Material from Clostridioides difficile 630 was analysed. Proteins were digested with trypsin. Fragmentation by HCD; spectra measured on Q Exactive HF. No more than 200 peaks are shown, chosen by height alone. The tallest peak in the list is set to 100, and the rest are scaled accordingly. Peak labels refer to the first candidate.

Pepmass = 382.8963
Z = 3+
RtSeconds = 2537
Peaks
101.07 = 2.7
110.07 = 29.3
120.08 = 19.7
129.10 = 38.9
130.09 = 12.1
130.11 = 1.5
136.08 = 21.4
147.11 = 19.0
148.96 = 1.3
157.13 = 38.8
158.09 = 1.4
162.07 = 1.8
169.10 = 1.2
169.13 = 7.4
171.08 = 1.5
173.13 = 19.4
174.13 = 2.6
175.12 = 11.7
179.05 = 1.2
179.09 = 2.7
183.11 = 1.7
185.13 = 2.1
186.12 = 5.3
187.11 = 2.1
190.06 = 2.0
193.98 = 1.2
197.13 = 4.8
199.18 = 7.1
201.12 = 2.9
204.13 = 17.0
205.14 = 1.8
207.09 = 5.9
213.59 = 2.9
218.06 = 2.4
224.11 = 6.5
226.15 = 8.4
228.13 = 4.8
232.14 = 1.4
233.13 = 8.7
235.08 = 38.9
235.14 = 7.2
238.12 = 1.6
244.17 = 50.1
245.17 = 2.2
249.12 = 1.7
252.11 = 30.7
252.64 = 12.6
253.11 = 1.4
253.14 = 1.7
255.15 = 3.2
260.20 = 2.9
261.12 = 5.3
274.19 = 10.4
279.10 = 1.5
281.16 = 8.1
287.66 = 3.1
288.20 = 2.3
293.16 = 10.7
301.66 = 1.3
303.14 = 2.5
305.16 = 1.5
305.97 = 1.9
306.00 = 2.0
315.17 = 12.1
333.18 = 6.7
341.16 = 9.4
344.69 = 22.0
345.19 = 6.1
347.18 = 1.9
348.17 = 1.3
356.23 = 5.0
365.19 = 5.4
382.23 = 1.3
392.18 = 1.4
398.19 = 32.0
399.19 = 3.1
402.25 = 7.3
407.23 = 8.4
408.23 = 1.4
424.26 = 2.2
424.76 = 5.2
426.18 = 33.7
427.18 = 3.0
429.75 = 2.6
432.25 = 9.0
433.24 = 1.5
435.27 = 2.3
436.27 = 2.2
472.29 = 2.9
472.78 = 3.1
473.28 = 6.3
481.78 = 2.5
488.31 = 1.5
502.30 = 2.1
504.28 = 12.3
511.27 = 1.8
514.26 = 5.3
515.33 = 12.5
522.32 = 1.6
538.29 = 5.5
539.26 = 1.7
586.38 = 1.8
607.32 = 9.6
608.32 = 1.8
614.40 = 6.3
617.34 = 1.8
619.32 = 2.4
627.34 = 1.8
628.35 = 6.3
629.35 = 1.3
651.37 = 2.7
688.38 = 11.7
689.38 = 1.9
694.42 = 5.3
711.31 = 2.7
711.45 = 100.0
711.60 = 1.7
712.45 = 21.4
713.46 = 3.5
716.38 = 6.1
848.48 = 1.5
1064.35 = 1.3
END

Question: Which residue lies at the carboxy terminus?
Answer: Arginine [R].

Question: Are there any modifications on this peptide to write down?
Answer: No.

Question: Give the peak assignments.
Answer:
175.12  y1 +R
288.20  y2 +L
402.25  y3 +N
515.33  y4 +L
614.40  y5 +V
711.45  y6 +P
356.23  y6(2+)
424.76  y7(2+) +H
481.78  y8(2+) +N
185.13  b2 +AI
158.09  y1-NH3
694.42  y6-NH3
281.16  b3-H2O
157.13  a2
365.19  internal INH
424.26  internal PVLN
110.07  H immonium
712.45  y6 13C
713.46  y6 13C2

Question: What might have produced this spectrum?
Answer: AINHPVLNLR (prob. 99%)

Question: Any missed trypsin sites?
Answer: The peptide contains none.

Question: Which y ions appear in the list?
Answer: y1, y2, y3, y4, y5, y6, y7 and y8.

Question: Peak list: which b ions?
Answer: b2.